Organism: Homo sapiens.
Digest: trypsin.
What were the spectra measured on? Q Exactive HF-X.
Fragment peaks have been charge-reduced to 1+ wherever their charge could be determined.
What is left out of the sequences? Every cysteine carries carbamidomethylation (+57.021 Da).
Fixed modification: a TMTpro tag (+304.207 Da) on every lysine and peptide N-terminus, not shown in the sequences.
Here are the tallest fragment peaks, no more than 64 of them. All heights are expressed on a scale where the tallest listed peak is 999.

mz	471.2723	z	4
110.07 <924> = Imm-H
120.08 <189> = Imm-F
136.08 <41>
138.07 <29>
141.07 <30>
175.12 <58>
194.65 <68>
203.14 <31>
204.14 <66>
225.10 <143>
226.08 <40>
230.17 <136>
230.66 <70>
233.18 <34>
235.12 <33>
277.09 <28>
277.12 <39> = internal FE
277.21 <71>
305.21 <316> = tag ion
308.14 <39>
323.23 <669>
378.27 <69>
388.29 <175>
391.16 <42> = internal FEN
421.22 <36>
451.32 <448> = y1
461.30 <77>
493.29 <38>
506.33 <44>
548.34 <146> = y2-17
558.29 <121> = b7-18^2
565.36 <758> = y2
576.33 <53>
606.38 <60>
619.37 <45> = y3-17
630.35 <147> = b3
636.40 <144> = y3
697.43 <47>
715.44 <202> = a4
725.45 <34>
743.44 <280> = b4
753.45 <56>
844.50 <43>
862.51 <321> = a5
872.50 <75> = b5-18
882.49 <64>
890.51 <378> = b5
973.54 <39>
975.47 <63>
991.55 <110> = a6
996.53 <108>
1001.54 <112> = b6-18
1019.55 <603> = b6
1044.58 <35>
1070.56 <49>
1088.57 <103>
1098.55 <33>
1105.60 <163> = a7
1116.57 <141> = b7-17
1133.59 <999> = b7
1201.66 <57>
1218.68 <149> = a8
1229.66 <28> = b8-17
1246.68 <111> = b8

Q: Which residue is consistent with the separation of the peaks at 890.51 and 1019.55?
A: They sit 129.04 apart, and that matches glutamate (E) (residue mass 129.04).

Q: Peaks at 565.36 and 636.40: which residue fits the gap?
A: Taking the difference yields 71.04, in agreement with alanine (A), residue mass 71.04.

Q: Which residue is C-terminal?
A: It is lysine (K).

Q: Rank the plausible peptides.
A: HSTIFENLANK
Reliability: 0.99
Runners-up: -